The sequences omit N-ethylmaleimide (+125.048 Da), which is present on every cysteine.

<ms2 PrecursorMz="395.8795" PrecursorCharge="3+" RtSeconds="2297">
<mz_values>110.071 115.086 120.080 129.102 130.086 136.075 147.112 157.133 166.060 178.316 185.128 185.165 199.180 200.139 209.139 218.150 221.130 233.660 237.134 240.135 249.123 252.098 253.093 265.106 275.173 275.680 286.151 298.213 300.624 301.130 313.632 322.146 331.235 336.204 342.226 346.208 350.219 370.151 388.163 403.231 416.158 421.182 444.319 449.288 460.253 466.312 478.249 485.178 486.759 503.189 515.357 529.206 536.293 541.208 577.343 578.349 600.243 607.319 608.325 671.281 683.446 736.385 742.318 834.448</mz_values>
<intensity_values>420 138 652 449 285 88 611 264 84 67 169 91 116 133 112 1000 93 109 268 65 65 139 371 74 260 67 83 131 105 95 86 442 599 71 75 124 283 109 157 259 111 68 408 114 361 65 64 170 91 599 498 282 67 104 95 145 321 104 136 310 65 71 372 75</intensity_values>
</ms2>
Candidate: SYHDPAAIIAK
Confidence: 99%
PTMs: none | Formula: C54H84N14O16 | Bond coverage: 8 of 10 | Order taken from the database: S1-H3
Ions assigned: Imm-H (110.071), y1-H2O (129.102), y1-NH3 (130.086), Imm-Y (136.075), y1 (147.112), internal AI-CO (157.133), internal AI (185.128), y2-H2O (200.139), y2 (218.150), internal PAA (240.135), b4++ (252.098), internal HD (253.093), internal AII (298.213), b5++ (300.624), internal YH (301.130), y3 (331.235), y7++ (342.226), b3-H2O (370.151), b3 (388.163), internal YHD (416.158), internal HDPA (421.182), y4 (444.319), b4-H2O (485.178), b4 (503.189), y5 (515.357), b5 (600.243), b6 (671.281), y7 (683.446), b7 (742.318)

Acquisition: Organisms in this study: Yarrowia lipolytica and Rhodotorula toruloides. Experimental condition: strain: IFO0880; material: cells; method: label-free data-dependent acquisition, Orbitrap Fusion Lumos. Protease used: trypsin. Tandem mass spectra were obtained by HCD.